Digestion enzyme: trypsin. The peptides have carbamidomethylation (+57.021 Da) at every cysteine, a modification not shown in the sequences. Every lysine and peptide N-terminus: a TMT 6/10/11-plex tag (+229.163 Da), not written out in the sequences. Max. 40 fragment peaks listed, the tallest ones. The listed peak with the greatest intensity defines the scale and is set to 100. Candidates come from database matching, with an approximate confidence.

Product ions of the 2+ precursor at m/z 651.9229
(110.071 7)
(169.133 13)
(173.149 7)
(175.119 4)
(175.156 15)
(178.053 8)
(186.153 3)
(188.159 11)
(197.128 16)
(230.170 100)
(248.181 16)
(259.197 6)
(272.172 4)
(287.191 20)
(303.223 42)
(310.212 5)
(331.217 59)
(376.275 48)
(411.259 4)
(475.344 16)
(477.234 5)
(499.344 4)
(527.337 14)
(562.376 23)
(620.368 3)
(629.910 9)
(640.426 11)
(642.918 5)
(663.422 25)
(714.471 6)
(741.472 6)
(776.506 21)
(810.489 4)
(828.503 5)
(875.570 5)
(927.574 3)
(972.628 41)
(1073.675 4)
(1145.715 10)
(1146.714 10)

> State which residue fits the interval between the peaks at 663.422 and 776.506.
Taking the difference yields 113.084, in agreement with leucine or isoleucine (L/I), residue mass 113.084.

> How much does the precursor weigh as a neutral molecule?
Evaluating 2 × (m/z − 1.00728) gives 1301.831 Da.

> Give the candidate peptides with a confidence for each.
TPVLTSVK
Confidence in the match: almost certain

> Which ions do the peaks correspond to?
169.133: PV-CO internal, 197.128: PV internal, 230.170: whole tag, 303.223: a1, 310.212: PVL internal, 331.217: b1, 376.275: y1, 411.259: PVLT internal, 475.344: y2, 499.344: a3, 527.337: b3, 562.376: y3, 640.426: b4, 642.918: parent-H2O^2+, 663.422: y4, 741.472: b5, 776.506: y5, 810.489: b6-H2O, 828.503: b6, 875.570: y6, 927.574: b7, 972.628: y7